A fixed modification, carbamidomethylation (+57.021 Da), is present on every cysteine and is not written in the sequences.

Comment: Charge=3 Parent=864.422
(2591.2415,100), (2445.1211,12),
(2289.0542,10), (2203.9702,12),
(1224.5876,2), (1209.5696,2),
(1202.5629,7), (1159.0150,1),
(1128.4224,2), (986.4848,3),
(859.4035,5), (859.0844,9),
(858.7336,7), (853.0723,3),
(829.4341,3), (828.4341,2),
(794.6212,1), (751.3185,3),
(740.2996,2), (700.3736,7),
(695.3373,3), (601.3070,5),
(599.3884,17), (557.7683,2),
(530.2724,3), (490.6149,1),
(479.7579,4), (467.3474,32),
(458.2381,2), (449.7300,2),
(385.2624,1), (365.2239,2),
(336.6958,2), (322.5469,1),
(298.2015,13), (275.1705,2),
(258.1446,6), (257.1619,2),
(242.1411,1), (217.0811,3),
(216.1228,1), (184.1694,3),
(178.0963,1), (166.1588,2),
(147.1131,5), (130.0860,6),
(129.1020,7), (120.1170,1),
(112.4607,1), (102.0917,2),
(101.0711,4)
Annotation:
m/z 147.11: y1
m/z 275.17: y2
m/z 365.22: y6++
m/z 479.76: y8++
m/z 695.34: y12++
m/z 530.27: b4
m/z 601.31: b5
m/z 700.37: b6
m/z 828.43: b7
m/z 458.24: b8++
m/z 986.48: b9
m/z 1202.56: b11
m/z 2203.97: b20
m/z 2445.12: b22
m/z 129.10: y1-H2O
m/z 130.09: y1-NH3
m/z 258.14: y2-NH3
m/z 449.73: b8-NH3++
m/z 858.73: precursor-NH3+++
m/z 2591.24: precursor
m/z 101.07: immonium Q
Top hit: MRELAVQSATDTNTDNDRANLQK
ID confidence: high, 99%
Alternatives: none
Modified residues: none; Chemical formula: C103H175N35O41S; Matched intensity: 61%; Bonds covered: 12 of 22; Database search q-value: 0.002

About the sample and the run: Enzyme: trypsin. Measurements were performed with Q Exactive as the instrument. These are deconvoluted peaks, so an ion of higher charge, the precursor included, can appear at its 1+ m/z.